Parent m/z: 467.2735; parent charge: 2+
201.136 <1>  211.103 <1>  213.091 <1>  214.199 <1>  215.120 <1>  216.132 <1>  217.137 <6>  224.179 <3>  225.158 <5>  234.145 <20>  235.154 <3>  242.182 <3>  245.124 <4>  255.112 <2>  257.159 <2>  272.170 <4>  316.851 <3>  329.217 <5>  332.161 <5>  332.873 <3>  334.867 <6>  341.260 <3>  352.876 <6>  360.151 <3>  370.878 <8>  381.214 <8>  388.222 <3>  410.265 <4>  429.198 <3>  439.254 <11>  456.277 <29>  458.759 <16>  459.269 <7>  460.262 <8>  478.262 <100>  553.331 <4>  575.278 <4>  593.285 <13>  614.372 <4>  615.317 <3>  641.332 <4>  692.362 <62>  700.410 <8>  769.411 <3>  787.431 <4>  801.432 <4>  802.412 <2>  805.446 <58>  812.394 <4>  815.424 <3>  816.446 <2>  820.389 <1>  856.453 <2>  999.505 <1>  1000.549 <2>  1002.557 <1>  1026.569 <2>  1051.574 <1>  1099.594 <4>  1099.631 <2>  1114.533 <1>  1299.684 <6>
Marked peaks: 478.262: y4; 692.362: y6; 805.446: y7; 456.277: b4; 234.145: y2; 458.759: p-NH3^2; 593.285: y5; 439.254: b4-NH3; 460.262: y4-H2O; 700.410: b6; 381.214: y3; 225.158: b2-NH3; 332.161: int. PFS; 787.431: b7; 575.278: y5-H2O; 553.331: b5; 341.260: b3; 224.179: b2-H2O; 242.182: b2; 769.411: b7-H2O; 216.132: y2-H2O
Top hit: KIVDPFSK
ID confidence: 99%
Mods: none
Molecular formula: C44H72N10O12
Error: -0.7 ppm
Bonds covered: 7 of 7
Precursor neutral mass: 932.532 Da

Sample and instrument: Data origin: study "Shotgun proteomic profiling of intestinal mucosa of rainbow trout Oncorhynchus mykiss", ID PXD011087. The sample was obtained from Oncorhynchus mykiss. Experimental condition: material: posterior intestinal mucosa; treatment: Yersinia ruckeri biotype 2 (A7959-11) bath exposure; time: 3 days post exposure; extract: FASP tryptic digest. Cleaved with trypsin. The instrument in this experiment was TripleTOF 5600.